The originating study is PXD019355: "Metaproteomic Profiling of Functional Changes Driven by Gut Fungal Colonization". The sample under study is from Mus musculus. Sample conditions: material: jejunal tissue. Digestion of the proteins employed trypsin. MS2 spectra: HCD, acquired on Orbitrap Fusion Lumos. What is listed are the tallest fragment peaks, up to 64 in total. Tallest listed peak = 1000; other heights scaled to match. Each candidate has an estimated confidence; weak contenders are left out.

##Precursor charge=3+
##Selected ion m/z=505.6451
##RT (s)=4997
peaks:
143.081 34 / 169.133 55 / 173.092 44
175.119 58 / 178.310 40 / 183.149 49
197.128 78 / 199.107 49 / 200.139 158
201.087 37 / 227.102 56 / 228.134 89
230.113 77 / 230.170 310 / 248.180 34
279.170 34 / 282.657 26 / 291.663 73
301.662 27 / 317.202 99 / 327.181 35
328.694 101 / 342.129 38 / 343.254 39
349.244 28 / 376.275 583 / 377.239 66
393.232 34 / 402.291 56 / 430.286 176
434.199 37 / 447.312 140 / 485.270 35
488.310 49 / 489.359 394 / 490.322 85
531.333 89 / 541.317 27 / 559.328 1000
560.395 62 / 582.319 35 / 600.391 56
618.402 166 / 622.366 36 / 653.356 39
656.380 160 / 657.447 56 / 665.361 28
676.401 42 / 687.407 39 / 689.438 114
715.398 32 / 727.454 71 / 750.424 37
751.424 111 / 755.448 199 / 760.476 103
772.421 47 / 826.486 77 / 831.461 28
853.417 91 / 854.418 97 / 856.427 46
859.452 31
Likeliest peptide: [+229.1629]-SLEPVAAELK[+229.1629]
Chance of being right: 0.99
Alternatives: none
Precursor error: +0.9 ppm | Bond coverage: 9 of 9 | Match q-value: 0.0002 | Protein match: Phosphoglycerate kinase 1 (Pgk1, P09411) | Position in protein: 77-86 | Taxon: Mus musculus | Precursor neutral mass: 1513.913 Da | Cleavage: one end was not made by the enzyme | Residues whose order the peaks leave open: none
Marked peaks:
  559.328 b3
  376.275 y1
  489.359 y2
  230.170 intact tag
  755.448 b5
  430.286 b2
  618.402 y3
  656.380 b4
  689.438 y4
  760.476 y5
  317.202 b1
  531.333 a3
  197.128 int PV
  826.486 b6
  727.454 a5
  402.291 a2
  227.102 int EP
  600.391 y3-H2O
  169.133 int PV-CO
  199.107 int EP-CO
  173.092 int AE-CO
  201.087 int AE
  143.081 int AA
  541.317 b3-H2O